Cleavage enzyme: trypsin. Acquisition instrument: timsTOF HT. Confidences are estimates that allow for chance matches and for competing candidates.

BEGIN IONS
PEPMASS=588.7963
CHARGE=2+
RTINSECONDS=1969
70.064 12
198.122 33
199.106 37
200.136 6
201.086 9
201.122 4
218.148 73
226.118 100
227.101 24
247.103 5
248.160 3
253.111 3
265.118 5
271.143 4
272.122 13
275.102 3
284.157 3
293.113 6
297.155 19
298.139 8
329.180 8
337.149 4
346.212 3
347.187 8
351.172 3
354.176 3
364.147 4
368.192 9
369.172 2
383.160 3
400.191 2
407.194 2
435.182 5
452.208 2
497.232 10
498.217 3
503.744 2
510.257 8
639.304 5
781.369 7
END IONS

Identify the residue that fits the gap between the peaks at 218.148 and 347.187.
It works out to 129.039, which fits glutamine (Q) with deamidation (residue mass 129.043).

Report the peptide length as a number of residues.
Peptide length = 11 residues.

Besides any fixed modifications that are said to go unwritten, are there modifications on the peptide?
Yes, the peptide is modified: deamidation on Q9.

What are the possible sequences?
{"GIPQAAEYQ[Deamidated]AK": "85%"}

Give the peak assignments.
P immonium 70.064
y2-NH3 201.122
y2 218.148
int. AAE 272.122
int. PQA 297.155
y3-H2O 329.180
y3 347.187
int. AEY 364.147
int. PQAA 368.192
int. PQAAE 497.232
y9²⁺ 503.744
y4 510.257
y5 639.304
y7 781.369

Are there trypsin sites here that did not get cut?
None.